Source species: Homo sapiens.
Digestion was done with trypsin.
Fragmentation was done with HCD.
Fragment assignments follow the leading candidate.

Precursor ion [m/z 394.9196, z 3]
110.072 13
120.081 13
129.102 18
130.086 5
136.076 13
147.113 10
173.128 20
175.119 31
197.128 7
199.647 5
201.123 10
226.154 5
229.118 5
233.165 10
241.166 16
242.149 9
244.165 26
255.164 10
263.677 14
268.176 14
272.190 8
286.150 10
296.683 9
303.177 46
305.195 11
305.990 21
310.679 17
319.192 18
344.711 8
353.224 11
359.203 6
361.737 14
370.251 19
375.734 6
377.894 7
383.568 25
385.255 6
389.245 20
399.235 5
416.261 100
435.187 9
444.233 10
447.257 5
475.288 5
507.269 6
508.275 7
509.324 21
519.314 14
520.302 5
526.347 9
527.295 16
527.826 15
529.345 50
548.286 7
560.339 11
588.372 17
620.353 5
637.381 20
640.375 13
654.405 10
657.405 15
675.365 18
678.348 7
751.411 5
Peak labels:
ion	m/z
y1	175.119
y2	303.177
y3	416.261
y4	529.345
y5	657.405
y8^2	527.826
b3^2	199.647
b4	526.347
b4^2	263.677
b5	654.405
y2-NH3	286.150
y3-NH3	399.235
y5-NH3	640.375
y8-NH3^2	519.314
b2-NH3	268.176
b4-NH3	509.324
b4-NH3^2	255.164
b5-NH3	637.381
b5-NH3^2	319.192
b6-NH3^2	375.734
parent-NH3^3	389.245
int(LQ)	242.149
Best candidate: KRLQQLLQR
Probability: 99%
Other candidates: none
PTMs: none; Elemental formula: C51H95N19O13; Calculated monoisotopic mass: 1181.7357 Da; Share of listed intensity explained: 49%; Protein match: Inhibitor of growth protein 2 (ING2, Q9H160)